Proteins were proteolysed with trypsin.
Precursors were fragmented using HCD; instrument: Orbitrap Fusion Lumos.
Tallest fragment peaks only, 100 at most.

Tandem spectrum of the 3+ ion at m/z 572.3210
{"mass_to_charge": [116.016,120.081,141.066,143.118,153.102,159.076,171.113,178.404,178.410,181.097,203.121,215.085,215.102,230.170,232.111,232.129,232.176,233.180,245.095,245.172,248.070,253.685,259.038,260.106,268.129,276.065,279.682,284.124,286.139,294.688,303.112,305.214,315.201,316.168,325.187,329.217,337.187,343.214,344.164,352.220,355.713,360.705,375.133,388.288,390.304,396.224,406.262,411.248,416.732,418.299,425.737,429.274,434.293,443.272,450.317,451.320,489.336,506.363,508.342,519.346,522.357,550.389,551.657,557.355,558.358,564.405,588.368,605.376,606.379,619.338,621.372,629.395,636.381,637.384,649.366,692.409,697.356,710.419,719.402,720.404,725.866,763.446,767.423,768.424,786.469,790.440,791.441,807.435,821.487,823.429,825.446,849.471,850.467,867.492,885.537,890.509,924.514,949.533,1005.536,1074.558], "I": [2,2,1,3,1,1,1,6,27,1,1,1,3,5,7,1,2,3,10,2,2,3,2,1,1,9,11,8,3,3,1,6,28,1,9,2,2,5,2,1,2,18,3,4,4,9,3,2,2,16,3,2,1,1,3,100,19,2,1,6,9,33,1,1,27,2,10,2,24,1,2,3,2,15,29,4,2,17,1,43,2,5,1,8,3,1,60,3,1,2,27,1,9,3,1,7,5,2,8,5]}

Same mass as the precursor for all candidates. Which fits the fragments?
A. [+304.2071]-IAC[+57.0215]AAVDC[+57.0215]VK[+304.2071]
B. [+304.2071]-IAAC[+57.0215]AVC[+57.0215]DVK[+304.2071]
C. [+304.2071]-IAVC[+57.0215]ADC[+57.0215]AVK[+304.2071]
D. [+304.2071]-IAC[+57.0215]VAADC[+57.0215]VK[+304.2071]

The answer is A, [+304.2071]-IAC[+57.0215]AAVDC[+57.0215]VK[+304.2071].

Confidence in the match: near certain, 99%
Marked peaks:
143.118	int(AV-CO)
171.113	int(AV)
215.102	int(VD)
232.111	int(C[+57.0215]V-CO)
248.070	int(DC[+57.0215]-CO)
260.106	int(C[+57.0215]V)
276.065	int(DC[+57.0215])
286.139	int(AVD)
303.112	int(AC[+57.0215]A)
305.214	cleaved tag
355.713	y3^2+
375.133	int(VDC[+57.0215])
390.304	a1
418.299	b1
434.293	y1-NH3
451.320	y1
489.336	b2
550.389	y2
621.372	a3
649.366	b3
692.409	y3-H2O
710.419	y3
720.404	b4
763.446	a5
791.441	b5
807.435	y4-H2O
825.446	y4
890.509	b6
924.514	y5
1005.536	b7
Looks chimeric with: [+304.2071]-TISPM[+15.9949]VMDAK[+304.2071]/3 at m/z 572.99, with b2 519.346, y2 522.357, b3 606.379, y3 637.384, y4 768.424, b5 850.467, y5 867.492, b6 949.533